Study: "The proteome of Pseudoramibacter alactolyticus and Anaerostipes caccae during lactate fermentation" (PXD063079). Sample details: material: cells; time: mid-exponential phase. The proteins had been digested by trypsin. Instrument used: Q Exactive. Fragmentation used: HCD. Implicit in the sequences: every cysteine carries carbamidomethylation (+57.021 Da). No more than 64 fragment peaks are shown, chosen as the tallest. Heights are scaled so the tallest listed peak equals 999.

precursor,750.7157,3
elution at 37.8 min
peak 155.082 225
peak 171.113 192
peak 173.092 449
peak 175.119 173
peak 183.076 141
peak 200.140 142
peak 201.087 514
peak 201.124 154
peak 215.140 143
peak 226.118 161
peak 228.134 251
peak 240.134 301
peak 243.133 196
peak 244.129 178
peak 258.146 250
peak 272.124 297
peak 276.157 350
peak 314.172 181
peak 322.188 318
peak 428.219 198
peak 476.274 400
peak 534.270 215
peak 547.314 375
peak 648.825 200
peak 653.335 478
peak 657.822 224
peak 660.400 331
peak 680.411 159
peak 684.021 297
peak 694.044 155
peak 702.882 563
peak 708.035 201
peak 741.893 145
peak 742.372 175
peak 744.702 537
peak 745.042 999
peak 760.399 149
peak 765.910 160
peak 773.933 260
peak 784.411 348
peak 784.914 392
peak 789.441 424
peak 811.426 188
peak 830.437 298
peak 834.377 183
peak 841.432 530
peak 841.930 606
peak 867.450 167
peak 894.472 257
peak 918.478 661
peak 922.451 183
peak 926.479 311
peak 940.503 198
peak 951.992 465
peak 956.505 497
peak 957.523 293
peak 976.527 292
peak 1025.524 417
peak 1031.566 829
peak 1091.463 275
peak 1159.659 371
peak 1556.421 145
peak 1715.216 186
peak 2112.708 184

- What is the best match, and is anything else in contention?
  EAFDKENQEKLEEIASLEK
Confidence: probable
Alternative assignments: none in contention

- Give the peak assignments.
  m/z 173.092: a2
m/z 183.076: b2-H2O
m/z 201.087: b2
m/z 201.124: internal SL
m/z 215.140: internal LE-CO
m/z 243.133: internal LE
m/z 244.129: internal DK
m/z 258.146: y2-H2O
m/z 276.157: y2
m/z 314.172: internal EIA
m/z 322.188: y6-NH3^2
m/z 476.274: y4
m/z 547.314: y5
m/z 657.822: b11-H2O^2
m/z 660.400: y6
m/z 684.021: y17^3
m/z 744.702: prec-H2O^3
m/z 745.042: prec-NH3^3
m/z 765.910: y13^2
m/z 789.441: y7
m/z 830.437: y14^2
m/z 834.377: b7
m/z 894.472: y15^2
m/z 918.478: y8
m/z 922.451: b16-H2O^2
m/z 951.992: y16^2
m/z 1025.524: y17^2
m/z 1031.566: y9
m/z 1091.463: b9
m/z 1159.659: y10